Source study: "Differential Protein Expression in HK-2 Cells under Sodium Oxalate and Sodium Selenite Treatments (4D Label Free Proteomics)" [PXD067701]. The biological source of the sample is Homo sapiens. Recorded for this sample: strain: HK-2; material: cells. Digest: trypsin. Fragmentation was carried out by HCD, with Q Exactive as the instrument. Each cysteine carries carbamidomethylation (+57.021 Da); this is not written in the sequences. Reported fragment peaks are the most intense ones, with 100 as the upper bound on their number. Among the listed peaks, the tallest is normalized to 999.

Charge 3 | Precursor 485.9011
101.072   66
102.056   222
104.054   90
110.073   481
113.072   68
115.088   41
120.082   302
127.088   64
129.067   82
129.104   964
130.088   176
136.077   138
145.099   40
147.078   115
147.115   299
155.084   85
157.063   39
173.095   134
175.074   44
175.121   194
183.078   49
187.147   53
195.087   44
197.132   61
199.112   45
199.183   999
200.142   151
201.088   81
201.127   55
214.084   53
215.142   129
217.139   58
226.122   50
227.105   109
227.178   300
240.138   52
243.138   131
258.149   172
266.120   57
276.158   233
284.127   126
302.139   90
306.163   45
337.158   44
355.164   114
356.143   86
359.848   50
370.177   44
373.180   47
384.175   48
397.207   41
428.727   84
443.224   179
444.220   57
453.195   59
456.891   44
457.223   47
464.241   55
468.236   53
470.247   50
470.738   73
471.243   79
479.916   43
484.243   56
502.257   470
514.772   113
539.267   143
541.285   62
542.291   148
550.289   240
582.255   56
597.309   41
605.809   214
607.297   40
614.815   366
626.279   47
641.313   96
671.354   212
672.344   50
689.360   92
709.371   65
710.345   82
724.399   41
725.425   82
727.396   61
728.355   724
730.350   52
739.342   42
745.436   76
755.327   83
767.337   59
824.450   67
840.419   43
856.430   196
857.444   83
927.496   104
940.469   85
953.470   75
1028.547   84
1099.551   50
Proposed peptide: SSGFHGGHFVHMR (firm)
PTMs: none; Matched intensity: 19%; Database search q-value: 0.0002; Species: Homo sapiens; Stretches of unproven order: G3-F4, G6-H8
Matched peaks:
y1 175.121
y2 306.163
y3 443.224
y4 542.291
y5 689.360
y8 940.469
y8++ 470.738
y9++ 539.267
y11++ 641.313
y12+++ 456.891
b2 175.074
b8 767.337
b2-H2O 157.063
b3-H2O 214.084
a2 147.078
Imm-M 104.054
Imm-H 110.073
Imm-F 120.082
y12+++ M+1 457.223
y8++ M+1 471.243